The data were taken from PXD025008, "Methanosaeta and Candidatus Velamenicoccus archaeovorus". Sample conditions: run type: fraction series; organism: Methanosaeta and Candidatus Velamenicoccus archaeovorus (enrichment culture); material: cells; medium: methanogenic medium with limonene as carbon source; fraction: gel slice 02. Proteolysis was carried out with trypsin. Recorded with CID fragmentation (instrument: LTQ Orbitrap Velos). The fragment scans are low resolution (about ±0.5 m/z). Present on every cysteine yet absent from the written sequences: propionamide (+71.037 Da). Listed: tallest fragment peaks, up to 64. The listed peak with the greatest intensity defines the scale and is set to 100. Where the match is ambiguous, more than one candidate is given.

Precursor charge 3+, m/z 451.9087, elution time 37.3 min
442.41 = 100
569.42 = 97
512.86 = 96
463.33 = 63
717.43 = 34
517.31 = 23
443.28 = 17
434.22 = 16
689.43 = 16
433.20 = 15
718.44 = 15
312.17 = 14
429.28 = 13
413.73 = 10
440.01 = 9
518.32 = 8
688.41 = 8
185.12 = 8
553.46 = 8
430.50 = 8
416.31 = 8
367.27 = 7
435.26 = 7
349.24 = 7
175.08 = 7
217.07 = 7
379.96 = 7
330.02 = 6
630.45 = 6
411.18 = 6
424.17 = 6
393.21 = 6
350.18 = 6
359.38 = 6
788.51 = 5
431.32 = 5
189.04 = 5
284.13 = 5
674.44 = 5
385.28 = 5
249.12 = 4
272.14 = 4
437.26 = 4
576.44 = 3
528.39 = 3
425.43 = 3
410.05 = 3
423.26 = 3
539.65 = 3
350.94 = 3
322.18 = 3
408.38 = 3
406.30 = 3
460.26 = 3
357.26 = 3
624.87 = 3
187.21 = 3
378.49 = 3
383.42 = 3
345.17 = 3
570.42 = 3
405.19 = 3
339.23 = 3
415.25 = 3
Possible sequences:
1) DTLVVESLNHAR (prob. 99%)
Calculated mass: 1352.7048 Da
Error: -0.4 ppm
Matched intensity: 42%
Backbone bonds with an ion: 5 of 11
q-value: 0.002
Fragment matches: y1 = 175.08, y8^2 = 463.33, y9^2 = 512.86, y10^2 = 569.42, b2 = 217.07, b3 = 330.02, b5 = 528.39, b3-H2O = 312.17, a2 = 189.04, y7^2 or y11^3 = 413.73, b4 or b8^2 = 429.28